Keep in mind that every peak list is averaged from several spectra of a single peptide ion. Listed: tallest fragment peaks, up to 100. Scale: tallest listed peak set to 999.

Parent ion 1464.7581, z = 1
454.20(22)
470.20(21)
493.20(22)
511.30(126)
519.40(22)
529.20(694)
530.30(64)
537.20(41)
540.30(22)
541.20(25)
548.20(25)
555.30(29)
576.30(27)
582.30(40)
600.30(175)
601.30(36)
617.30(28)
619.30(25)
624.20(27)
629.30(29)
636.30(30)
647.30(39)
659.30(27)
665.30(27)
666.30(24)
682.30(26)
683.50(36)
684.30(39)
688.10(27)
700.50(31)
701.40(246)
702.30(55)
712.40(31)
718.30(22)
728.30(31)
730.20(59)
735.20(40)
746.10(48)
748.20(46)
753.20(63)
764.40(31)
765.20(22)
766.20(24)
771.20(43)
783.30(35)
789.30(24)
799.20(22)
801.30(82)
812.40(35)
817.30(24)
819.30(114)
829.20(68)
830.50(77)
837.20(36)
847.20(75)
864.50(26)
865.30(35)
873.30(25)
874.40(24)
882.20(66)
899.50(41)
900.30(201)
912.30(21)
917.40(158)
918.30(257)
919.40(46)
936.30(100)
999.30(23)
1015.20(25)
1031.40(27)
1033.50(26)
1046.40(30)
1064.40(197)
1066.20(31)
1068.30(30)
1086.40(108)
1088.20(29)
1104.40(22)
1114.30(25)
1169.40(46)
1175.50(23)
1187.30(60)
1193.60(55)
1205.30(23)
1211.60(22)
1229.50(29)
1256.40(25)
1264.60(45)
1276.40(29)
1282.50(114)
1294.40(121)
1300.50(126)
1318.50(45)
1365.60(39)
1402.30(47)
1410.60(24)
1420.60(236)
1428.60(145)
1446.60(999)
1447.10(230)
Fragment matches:
y5: 529.20
y6: 600.30
y7: 701.40
y9: 917.40
y10: 1064.40
b9: 936.30
y5-H2O: 511.30
y9-NH3: 900.30
b9-H2O: 918.30
b11-H2O: 1086.40
b13-H2O: 1300.50
precursor-H2O: 1446.60
y5 isotope: 530.30
y6 isotope: 601.30
y7 isotope: 702.30
b9-H2O isotope: 919.40
Peptide: VATEFSETAPATLK
Assignment confidence: high, 99%
Mods: none; Formula: C65H105N15O23; Theoretical neutral mass: 1463.7508 Da; Share of listed intensity explained: 50%

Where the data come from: Derived from Escherichia coli. Tandem mass spectra were obtained by CID. Fragments were measured at unit resolution, so match them within 0.5 m/z.